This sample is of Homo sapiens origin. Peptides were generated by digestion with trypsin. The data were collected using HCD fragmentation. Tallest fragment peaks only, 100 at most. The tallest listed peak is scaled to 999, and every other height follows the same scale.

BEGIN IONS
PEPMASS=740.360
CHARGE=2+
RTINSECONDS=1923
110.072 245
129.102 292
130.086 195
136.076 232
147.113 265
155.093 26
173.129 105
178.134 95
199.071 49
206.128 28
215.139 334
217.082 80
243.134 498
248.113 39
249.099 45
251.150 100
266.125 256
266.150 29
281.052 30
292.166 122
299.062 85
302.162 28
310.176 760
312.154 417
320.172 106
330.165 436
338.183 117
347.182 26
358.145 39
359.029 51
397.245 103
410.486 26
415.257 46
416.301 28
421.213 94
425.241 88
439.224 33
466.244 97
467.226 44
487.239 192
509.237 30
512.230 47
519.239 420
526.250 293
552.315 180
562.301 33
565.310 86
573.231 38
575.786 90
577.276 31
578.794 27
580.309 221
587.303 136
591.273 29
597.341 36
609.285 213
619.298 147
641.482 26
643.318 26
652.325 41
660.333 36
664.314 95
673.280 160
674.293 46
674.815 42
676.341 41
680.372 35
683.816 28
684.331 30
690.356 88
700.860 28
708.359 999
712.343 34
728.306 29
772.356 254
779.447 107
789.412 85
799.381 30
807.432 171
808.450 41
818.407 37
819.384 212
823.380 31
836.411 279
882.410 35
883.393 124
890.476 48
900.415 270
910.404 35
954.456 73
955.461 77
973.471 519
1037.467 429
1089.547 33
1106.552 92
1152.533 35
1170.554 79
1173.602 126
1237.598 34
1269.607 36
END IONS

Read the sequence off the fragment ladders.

In neutral form, the 2+ precursor at m/z 740.360 has a mass of 1478.705 Da.

y ions read from the C-terminal end; the starting point is water plus a proton (19.018):
y1 147.113: +128.095 = K
y2 310.176: +163.063 = Y
y3 439.224: +129.048 = E
y4 526.250: +87.026 = S
y5 673.280: +147.030 = M(+15.99)
y6 772.356: +99.076 = V
y7 900.415: +128.059 = Q
y8 1037.467: +137.052 = H
y10 1237.598: +200.131 = possibly L/I + S, or T + V (order not shown)
From the end of the y ladder to the whole peptide (MH+): 242.11 = possibly E + L/I, or N + Q (order not shown)

b series, read from the N-terminus, starting from a proton (1.007):
b2 243.134: +242.127 = possibly E + L/I, or K + N (order not shown)
b3 330.165: +87.031 = S
b5 580.309: +250.144 = possibly H + L/I (order not shown)
b6 708.359: +128.050 = Q
b7 807.432: +99.073 = V
b8 954.456: +147.024 = M(+15.99)

From b 330.165, y 1037.467 and the neutral mass: 113.09 = L/I

Together the steps give <gap 242.127>SLHQVM(ox)SEYK, with each open stretch written as its mass. Leu and Ile weigh the same, so both are written L.

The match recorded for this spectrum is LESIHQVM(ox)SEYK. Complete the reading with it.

242.127 = LE (calculated 242.127)
Total: 1478.708 Da calculated, 1478.705 Da from the precursor.

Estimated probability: 99%
Fragment assignments: 110.07 Imm-H | 129.10 y1-H2O | 130.09 y1-NH3 | 136.08 Imm-Y | 147.11 y1 | 199.07 int ES-H2O | 215.14 a2 | 217.08 int ES | 243.13 b2 | 251.15 int IH | 266.13 int HQ | 292.17 y2-H2O | 310.18 y2 | 312.15 b3-H2O | 320.17 int SIH-H2O | 330.17 b3 | 338.18 int SIH | 421.21 y3-H2O | 425.24 b4-H2O | 439.22 y3 | 466.24 int SIHQ | 467.23 int ESIH | 487.24 y8-CH4SO²⁺ | 512.23 int HQVM(ox) | 519.24 y8²⁺ | 526.25 y4 | 552.32 a5 | 562.30 b5-H2O | 575.79 y9²⁺ | 580.31 b5 | 609.29 y5-CH4SO | 619.30 y10²⁺ | 673.28 y5 | 674.82 y11-H2O²⁺ | 680.37 a6 | 683.82 y11²⁺ | 690.36 b6-H2O | 708.36 b6 | 772.36 y6 | 789.41 b7-H2O | 807.43 b7 | 836.41 y7-CH4SO | 882.41 y7-H2O | 883.39 y7-NH3 | 890.48 b8-CH4SO | 900.42 y7 | 954.46 b8 | 955.46 b8 iso1 | 973.47 y8-CH4SO | 1037.47 y8 | 1106.55 b10-CH4SO | 1152.53 b10-H2O | 1170.55 b10 | 1237.60 y10 | 1269.61 b11-CH4SO